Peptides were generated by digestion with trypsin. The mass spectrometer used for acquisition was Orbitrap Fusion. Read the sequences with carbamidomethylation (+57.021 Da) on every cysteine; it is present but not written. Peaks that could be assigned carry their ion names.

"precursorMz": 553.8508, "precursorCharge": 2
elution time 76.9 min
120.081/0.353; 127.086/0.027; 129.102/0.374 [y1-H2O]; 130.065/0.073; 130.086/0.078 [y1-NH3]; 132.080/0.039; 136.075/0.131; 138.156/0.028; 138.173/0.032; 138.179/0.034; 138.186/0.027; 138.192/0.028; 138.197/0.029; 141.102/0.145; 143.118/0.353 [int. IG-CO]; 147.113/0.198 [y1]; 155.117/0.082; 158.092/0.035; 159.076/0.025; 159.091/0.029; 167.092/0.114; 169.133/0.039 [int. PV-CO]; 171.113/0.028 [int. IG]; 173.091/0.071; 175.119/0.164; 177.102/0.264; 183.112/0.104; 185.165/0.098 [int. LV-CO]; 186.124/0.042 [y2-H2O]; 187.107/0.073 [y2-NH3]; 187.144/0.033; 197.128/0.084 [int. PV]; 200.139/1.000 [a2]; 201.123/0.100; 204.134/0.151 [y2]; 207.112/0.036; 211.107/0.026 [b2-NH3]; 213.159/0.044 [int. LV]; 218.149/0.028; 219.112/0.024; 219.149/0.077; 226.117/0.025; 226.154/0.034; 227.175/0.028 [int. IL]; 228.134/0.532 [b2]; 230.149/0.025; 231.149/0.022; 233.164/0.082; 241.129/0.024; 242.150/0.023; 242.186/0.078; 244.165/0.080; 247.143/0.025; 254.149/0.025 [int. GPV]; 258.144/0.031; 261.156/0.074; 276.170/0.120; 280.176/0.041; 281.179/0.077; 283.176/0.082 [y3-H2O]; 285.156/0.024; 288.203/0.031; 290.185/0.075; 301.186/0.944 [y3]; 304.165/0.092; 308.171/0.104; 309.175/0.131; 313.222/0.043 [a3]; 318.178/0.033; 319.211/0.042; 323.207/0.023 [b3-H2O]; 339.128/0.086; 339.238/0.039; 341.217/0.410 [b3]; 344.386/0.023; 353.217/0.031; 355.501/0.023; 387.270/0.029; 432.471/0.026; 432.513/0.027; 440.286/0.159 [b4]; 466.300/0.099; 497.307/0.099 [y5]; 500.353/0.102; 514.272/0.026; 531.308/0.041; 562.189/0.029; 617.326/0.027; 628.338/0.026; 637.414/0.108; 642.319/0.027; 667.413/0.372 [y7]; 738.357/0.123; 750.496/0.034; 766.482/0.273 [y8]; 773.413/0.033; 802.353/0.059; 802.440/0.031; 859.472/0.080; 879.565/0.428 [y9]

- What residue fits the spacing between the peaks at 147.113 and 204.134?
  The gap equals 57.021 and corresponds to glycine (G), which has a residue mass of 57.021.

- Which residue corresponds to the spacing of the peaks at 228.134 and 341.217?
  Delta = 113.083; match: leucine or isoleucine (L/I) (residue mass 113.084).

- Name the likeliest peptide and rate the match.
  NILVIGPVPGK - 99%